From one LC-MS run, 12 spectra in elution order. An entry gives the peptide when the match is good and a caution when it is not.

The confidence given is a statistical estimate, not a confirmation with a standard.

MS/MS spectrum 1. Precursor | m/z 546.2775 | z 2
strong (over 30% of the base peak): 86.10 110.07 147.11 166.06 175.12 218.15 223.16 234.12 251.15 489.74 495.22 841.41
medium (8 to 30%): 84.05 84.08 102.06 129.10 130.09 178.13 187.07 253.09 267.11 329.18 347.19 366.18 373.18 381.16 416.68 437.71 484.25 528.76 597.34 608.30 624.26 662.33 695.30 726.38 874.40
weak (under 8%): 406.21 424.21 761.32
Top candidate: LHDELHEAK 99%
Mass error: -0.3 ppm
Explained intensity: 75%
Bond coverage: 8 of 8
Precursor neutral mass: 1090.540 Da
Order not shown by the fragments: none
Peak annotations:
147.11 y1
218.15 y2
347.19 y3
484.25 y4
597.34 y5
726.38 y6
841.41 y7
489.74 y8++
251.15 b2
366.18 b3
495.22 b4
608.30 b5
373.18 b6++
874.40 b7
437.71 b7++
129.10 y1-H2O
130.09 y1-NH3
329.18 y3-H2O
223.16 a2
253.09 internal HD
267.11 internal HE
84.05 imm E-H2O
84.08 imm K-NH3
86.10 imm L/I
102.06 imm E
110.07 imm H

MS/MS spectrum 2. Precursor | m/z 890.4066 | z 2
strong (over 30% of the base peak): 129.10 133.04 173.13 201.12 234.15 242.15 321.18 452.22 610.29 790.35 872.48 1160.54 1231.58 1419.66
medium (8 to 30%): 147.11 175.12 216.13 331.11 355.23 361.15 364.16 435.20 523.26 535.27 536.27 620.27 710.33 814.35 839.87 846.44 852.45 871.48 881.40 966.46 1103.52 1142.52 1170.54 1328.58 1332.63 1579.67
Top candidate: TVC(+57.02)STAGHDQLSAMSSK 99%
Mass error: +3.3 ppm
Explained intensity: 72%
Bond coverage: 14 of 16
Precursor neutral mass: 1778.799 Da
Order not shown by the fragments: D9-L11
Peak annotations:
147.11 y1
234.15 y2
321.18 y3
452.22 y4
523.26 y5
610.29 y6
966.46 y9
1103.52 y10
1160.54 y11
1231.58 y12
1332.63 y13
1419.66 y14
710.33 y14++
790.35 y15++
839.87 y16++
201.12 b2
361.15 b3
620.27 b6
814.35 b8
1328.58 b13
129.10 y1-H2O
216.13 y2-H2O
1142.52 y11-H2O
173.13 a2
881.40 parent-H2O++
242.15 internal QL
133.04 imm C(cam)

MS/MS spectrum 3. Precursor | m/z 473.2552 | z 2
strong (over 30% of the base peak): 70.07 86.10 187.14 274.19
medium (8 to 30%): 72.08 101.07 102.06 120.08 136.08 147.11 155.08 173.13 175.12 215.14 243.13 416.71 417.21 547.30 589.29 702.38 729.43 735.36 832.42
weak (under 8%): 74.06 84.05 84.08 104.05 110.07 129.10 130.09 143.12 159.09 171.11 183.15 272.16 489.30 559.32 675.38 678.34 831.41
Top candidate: LPGMFQPR 99%
Mass error: +6.0 ppm
Explained intensity: 46%
Bond coverage: 5 of 7
Precursor neutral mass: 944.496 Da
Order not shown by the fragments: F5-P7
Peak annotations:
175.12 y1
547.30 y4
678.34 y5
735.36 y6
832.42 y7
416.71 y7++
183.15 a2
155.08 internal PG
70.07 imm P
84.05 imm Q-NH3
86.10 imm L/I
101.07 imm Q
104.05 imm M
120.08 imm F

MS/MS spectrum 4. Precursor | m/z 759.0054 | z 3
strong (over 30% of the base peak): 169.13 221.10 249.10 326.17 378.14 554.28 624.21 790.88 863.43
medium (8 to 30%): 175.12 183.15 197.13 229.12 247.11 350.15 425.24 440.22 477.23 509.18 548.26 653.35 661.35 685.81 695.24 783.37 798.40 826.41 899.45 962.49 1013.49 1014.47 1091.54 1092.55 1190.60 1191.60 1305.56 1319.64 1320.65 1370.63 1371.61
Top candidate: (-17.03)-QHEMDAPINDQNTHLANMGR 99%
Mass error: +1.7 ppm
Explained intensity: 50%
Bond coverage: 13 of 19
Precursor neutral mass: 2273.994 Da
Order not shown by the fragments: Q1-H2, P7-I8, N9-Q11, N17-G19
Peak annotations:
175.12 y1
477.23 y4
548.26 y5
661.35 y6
798.40 y7
899.45 y8
1013.49 y9
1370.63 y12
685.81 y12++
790.88 y14++
826.41 y15++
249.10 b2
378.14 b3
509.18 b4
624.21 b5
695.24 b6
221.10 a2
350.15 a3
440.22 internal PIND
Probably co-isolated: PVEVEVPPTTYER (2+, m/z 758.39): b2 197.13, b3 326.17, b4 425.24, b5 554.28, b6 653.35, y7 863.43, y8 962.49, y9 1091.54, y10 1190.60, y11 1319.64

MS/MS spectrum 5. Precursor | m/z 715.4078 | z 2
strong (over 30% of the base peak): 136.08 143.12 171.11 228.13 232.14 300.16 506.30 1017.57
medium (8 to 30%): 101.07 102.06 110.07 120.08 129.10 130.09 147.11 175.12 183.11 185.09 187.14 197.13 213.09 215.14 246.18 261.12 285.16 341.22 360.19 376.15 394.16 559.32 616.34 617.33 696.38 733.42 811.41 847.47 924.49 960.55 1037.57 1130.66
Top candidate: AVELGLNVQPYVK 99%
Mass error: +2.4 ppm
Explained intensity: 72%
Bond coverage: 9 of 12
Precursor neutral mass: 1428.801 Da
Order not shown by the fragments: A1-V2, V8-Q9, P10-Y11
Peak annotations:
147.11 y1
246.18 y2
506.30 y4
733.42 y6
847.47 y7
960.55 y8
1017.57 y9
1130.66 y10
171.11 b2
300.16 b3
129.10 y1-H2O
130.09 y1-NH3
617.33 y5-NH3
143.12 a2
228.13 internal LN
261.12 internal PY
285.16 internal GLN
360.19 internal PYV
101.07 imm Q
102.06 imm E
136.08 imm Y

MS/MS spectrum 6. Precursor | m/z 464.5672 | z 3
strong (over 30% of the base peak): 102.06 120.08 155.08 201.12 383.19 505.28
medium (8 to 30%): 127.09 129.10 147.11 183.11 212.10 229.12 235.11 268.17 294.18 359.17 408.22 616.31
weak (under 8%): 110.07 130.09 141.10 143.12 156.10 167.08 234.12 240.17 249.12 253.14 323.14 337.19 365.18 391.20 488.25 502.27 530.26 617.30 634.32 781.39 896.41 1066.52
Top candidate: DLPGLDFEPNFK 99%
Mass error: +2.1 ppm
Explained intensity: 86%
Bond coverage: 10 of 11
Precursor neutral mass: 1390.680 Da
Order not shown by the fragments: D1-L2
Peak annotations:
147.11 y1
294.18 y2
408.22 y3
505.28 y4
253.14 y4++
634.32 y5
781.39 y6
391.20 y6++
896.41 y7
1066.52 y9
229.12 b2
383.19 b4
129.10 y1-H2O
130.09 y1-NH3
488.25 y4-NH3
616.31 y5-H2O
365.18 b4-H2O
201.12 a2
127.09 internal PG-CO
155.08 internal PG
212.10 internal PN
268.17 internal LPG
359.17 internal PNF
530.26 internal PGLDF
102.06 imm E
120.08 imm F

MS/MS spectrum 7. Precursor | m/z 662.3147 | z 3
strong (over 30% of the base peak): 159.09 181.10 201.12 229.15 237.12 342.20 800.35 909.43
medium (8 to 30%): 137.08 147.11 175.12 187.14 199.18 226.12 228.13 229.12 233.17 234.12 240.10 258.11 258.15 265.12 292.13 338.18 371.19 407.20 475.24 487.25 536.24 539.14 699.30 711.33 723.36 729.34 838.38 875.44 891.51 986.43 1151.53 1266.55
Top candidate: ILDINSDDLWTYEMEK 90%
Mass error: +4.4 ppm
Explained intensity: 34%
Bond coverage: 7 of 15
Precursor neutral mass: 1983.922 Da
Order not shown by the fragments: I1-D3, I4-L9, M14-E15
Peak annotations:
147.11 y1
407.20 y3
536.24 y4
699.30 y5
800.35 y6
986.43 y7
342.20 b3
258.15 y2-H2O
199.18 a2
159.09 imm W

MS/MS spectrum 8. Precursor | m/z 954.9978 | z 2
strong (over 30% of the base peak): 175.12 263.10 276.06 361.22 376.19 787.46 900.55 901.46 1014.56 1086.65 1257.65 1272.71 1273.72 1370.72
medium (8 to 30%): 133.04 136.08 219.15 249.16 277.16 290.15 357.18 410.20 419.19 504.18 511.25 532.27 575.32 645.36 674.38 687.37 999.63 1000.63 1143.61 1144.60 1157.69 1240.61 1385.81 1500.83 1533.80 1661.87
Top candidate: FDLYINELQQLLEDR 90%
Mass error: +9.5 ppm
Explained intensity: 52%
Bond coverage: 12 of 14
Precursor neutral mass: 1907.981 Da
Order not shown by the fragments: F1-D2
Peak annotations:
175.12 y1
290.15 y2
419.19 y3
532.27 y4
645.36 y5
901.46 y7
1014.56 y8
1143.61 y9
1257.65 y10
1370.72 y11
1533.80 y12
263.10 b2
376.19 b3
1240.61 y10-NH3
249.16 internal LY-CO
277.16 internal LY
357.18 internal INE
136.08 imm Y
Probably co-isolated: FVC(+57.02)DLDASVLLVVDSVR (2+, m/z 954.00): y3 361.22, y5 575.32, y6 674.38, y7 787.46, y8 900.55, y10 1086.65, y11 1157.69, y12 1272.71, y13 1385.81, y14 1500.83

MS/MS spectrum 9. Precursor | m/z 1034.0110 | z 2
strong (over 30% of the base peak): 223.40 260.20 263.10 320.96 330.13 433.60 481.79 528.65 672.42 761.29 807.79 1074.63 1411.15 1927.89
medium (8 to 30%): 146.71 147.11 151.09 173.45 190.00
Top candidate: FDVDLDQC(+57.02)GTMILDALIK 90%
Mass error: +0.5 ppm
Explained intensity: 44%
Bond coverage: 5 of 17
Precursor neutral mass: 2066.007 Da
Order not shown by the fragments: F1-D2, V3-C8, G9-I12, L13-L16
Peak annotations:
147.11 y1
260.20 y2
672.42 y6
1074.63 y10
263.10 b2
330.13 internal DVD

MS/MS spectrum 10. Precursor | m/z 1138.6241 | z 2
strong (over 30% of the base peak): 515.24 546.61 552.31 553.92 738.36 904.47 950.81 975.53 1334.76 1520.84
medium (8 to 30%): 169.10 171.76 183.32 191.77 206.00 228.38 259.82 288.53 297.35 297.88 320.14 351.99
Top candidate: LSGADALQSVFLVASPADVFLR 60%
Precursor neutral mass: 2275.234 Da
Peak annotations:
975.53 y9
1334.76 y12
1520.84 y14
515.24 b6
738.36 b8-H2O
169.10 internal PA

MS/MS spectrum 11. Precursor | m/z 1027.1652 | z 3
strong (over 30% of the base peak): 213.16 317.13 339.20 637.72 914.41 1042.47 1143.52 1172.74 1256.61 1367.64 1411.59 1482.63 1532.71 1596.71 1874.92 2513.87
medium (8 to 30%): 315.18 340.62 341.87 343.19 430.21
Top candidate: LVC(+57.02)GVDETSLMLMVFQLTQGMDAQHQK 90%
Mass error: +3.0 ppm
Explained intensity: 44%
Bond coverage: 7 of 26
Precursor neutral mass: 3078.474 Da
Order not shown by the fragments: L1-V2, C3-G4, V5-M11, L12-Q16, G20-K27
Peak annotations:
914.41 y8
1042.47 y9
1143.52 y10
1256.61 y11
1874.92 y16
213.16 b2
430.21 b4
1367.64 y12-NH3
317.13 internal VC(+57.02)G

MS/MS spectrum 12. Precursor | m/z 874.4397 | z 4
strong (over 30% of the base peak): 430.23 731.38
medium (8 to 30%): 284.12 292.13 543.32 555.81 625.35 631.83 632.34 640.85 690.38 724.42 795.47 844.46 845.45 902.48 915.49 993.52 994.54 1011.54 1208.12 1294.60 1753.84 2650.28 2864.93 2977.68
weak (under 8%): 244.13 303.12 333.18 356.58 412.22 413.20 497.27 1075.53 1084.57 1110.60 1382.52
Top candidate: VPDSLIVADTVTSVYQISQSVGC(+57.02)C(+57.02)AIGMIPDAK 90%
Mass error: +4.4 ppm
Explained intensity: 64%
Bond coverage: 12 of 32
Precursor neutral mass: 3493.730 Da
Order not shown by the fragments: V1-I6, D9-T10, T12-C23, G27-M28, D31-K33
Peak annotations:
333.18 y3
430.23 y4
543.32 y5
731.38 y7
844.46 y8
915.49 y9
1075.53 y10
625.35 b6
724.42 b7
795.47 b8
1011.54 b10
1110.60 b11
412.22 y4-H2O
413.20 y4-NH3
993.52 b10-H2O
244.13 internal SVG
284.12 internal PDA
292.13 internal YQ

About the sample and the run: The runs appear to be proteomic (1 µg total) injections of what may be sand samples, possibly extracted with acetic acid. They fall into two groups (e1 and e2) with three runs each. Protein digestion was performed with trypsin. Fragmentation method: HCD.